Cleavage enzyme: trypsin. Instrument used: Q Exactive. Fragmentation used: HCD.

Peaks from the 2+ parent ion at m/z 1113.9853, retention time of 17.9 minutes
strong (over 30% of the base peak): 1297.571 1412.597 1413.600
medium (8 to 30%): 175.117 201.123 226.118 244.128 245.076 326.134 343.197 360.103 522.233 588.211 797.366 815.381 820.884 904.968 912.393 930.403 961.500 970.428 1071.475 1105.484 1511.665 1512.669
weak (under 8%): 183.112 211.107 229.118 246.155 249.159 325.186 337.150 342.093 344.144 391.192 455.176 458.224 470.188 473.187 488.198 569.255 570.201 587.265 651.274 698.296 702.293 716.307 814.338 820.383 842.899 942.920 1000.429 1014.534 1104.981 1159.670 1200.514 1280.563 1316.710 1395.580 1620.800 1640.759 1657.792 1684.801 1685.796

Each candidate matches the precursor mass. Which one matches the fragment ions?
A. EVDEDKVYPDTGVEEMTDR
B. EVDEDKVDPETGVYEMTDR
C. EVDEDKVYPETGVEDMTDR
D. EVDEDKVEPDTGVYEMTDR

Option B.

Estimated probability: 99%
Peak labels: 1297.571 is y11, 1413.600 is y12 isotope, 1412.597 is y12, 930.403 is b8, 175.117 is y1, 1512.669 is y13 isotope, 245.076 is int DE, 815.381 is b7, 1511.665 is y13, 360.103 is int DED, 1071.475 is y9, 797.366 is b7-H2O, 244.128 is int DK, 326.134 is b3-H2O, 912.393 is b8-H2O, 201.123 is a2, 522.233 is y4, 970.428 is y8, 343.197 is int DKV, 588.211 is b5, 820.884 is y14^2 isotope, 814.338 is y6, 716.307 is b6, 211.107 is b2-H2O, 229.118 is b2, 1104.981 is parent-H2O^2, 651.274 is y5, 342.093 is int DED-H2O, 344.144 is b3, 458.224 is int DKVD, 820.383 is y14^2, 391.192 is y3, 473.187 is b4, 1200.514 is y10, 570.201 is b5-H2O, 1395.580 is y12-NH3, 488.198 is int DEDK, 455.176 is b4-H2O, 698.296 is b6-H2O